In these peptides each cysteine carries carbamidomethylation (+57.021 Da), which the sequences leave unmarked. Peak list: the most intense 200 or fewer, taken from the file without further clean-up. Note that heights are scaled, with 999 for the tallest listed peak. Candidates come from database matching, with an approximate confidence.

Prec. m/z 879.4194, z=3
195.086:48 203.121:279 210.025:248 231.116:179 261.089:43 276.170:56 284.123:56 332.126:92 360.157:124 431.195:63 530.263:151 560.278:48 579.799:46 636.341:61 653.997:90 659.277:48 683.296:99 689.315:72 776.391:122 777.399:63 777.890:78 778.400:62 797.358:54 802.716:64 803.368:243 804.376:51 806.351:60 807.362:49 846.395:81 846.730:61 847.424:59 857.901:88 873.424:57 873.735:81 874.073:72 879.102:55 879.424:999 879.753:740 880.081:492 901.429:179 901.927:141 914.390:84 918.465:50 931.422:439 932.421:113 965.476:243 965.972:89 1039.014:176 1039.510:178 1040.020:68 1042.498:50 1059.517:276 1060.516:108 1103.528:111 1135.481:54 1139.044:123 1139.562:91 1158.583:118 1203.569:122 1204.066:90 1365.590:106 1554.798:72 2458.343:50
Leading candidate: VMEAEFKSCPADLVKQNEANAER, 99%
Modified residues: only the fixed ones
Error: -0.3 ppm
Intensity explained: 83%
Bond coverage: 15 of 22
Order not fixed by the main ion series: E5-F6, P10-D12, A19-R23
Annotation:
  203.12 a_2
  231.12 b_2
  261.09 int(ME)
  276.17 int(FK)
  284.12 int(PAD)
  332.13 int(MEA)
  360.16 b_3
  431.20 b_4
  530.26 y_9++
  560.28 y_5
  579.80 y_10++
  636.34 y_11++
  683.30 b_12++
  689.32 y_6
  777.89 y_14++
  778.40 y_14++ 13C
  802.72 y_21+++
  803.37 y_7
  804.38 y_7 13C
  846.40 y_22+++
  846.73 y_22+++ 13C
  857.90 y_15++
  873.42 prec-H2O+++
  873.74 prec-NH3+++
  874.07 prec-NH3+++ 13C
  879.42 prec+++
  879.75 prec+++ 13C
  880.08 prec+++ 13C2
  901.43 y_16++
  901.93 y_16++ 13C
  914.39 y_8-NH3
  931.42 y_8
  932.42 y_8 13C
  965.48 y_17++
  965.97 y_17++ 13C
  1042.50 y_9-NH3
  1059.52 y_9
  1060.52 y_9 13C
  1103.53 y_19++
  1139.04 y_20++
  1139.56 y_20++ 13C
  1158.58 y_10
  1203.57 y_21++
  1204.07 y_21++ 13C
  1365.59 b_12
  1554.80 y_14

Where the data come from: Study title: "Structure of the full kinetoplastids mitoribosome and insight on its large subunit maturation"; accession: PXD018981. The study covers Leishmania tarentolae and Trypanosoma cruzi cruzi. Acquisition instrument: Q Exactive.